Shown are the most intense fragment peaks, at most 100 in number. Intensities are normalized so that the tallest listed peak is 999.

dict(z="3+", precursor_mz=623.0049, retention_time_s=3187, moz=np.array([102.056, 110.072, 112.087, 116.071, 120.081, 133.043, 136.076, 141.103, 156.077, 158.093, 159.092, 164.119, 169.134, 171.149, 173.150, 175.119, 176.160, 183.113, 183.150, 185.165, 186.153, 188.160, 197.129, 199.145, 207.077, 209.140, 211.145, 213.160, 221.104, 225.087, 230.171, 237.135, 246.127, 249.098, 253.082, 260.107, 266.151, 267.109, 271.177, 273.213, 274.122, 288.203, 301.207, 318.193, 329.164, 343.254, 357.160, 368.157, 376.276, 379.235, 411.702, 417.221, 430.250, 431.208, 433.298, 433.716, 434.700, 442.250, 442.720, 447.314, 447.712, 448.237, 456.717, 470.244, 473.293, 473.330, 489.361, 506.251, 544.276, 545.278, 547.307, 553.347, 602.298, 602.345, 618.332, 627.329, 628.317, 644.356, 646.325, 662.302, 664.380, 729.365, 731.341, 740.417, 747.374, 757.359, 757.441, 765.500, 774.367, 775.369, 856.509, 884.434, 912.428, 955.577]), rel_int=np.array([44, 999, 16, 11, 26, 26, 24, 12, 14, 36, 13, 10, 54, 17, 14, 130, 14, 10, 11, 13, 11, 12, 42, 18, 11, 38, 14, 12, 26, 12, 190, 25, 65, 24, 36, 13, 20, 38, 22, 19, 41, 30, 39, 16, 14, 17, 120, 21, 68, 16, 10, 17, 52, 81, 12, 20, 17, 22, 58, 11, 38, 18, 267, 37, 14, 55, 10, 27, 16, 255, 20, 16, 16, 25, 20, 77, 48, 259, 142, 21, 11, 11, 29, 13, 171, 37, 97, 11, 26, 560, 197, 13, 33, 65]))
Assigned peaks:
175.119: y1+
288.203: y2+
448.237: y3+
547.307: y4+
644.356: y5+
757.441: y6+
856.509: y7+
955.577: y8+
301.207: b1+
430.250: b2+
545.278: b3+
646.325: b4+
775.369: b5+
912.428: b6+
456.717: b6++
506.251: b7++
158.093: y1-NH3+
271.177: y2-NH3+
431.208: y3-NH3+
627.329: y5-NH3+
740.417: y6-NH3+
628.317: b4-H2O+
757.359: b5-H2O+
447.712: b6-H2O++
273.213: a1+
618.332: a4+
747.374: a5+
884.434: a6+
169.134: internal PV-CO
171.149: internal VV-CO
183.150: internal IP-CO
185.165: internal VI-CO
197.129: internal PV
199.145: internal VV
209.140: internal HV-CO
211.145: internal IP
213.160: internal VI
237.135: internal HV
246.127: internal C(cam)L-CO
249.098: internal EH-H2O
260.107: internal VC(cam)
267.109: internal EH
274.122: internal C(cam)L
357.160: internal PVC(cam)
368.157: internal TEH
470.244: internal IPVC(cam)
102.056: imm. E
110.072: imm. H
112.087: imm. R-NH3
133.043: imm. C(cam)
230.171: cleaved tag
Best candidate: (tmt)-AEDTEHVVIPVC(cam)LR, confident
Taxon: Mus musculus
Precursor neutral mass: 1865.993 Da
Order not fixed by the main ion series: none

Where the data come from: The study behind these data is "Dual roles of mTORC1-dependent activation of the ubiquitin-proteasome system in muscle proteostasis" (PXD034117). Derived from Mus musculus. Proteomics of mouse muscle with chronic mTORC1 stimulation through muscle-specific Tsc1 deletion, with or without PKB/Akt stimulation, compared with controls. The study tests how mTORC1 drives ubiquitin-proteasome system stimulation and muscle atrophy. The sample: material: skeletal muscle. The digesting enzyme was trypsin. The mass spectrometer was Q Exactive HF.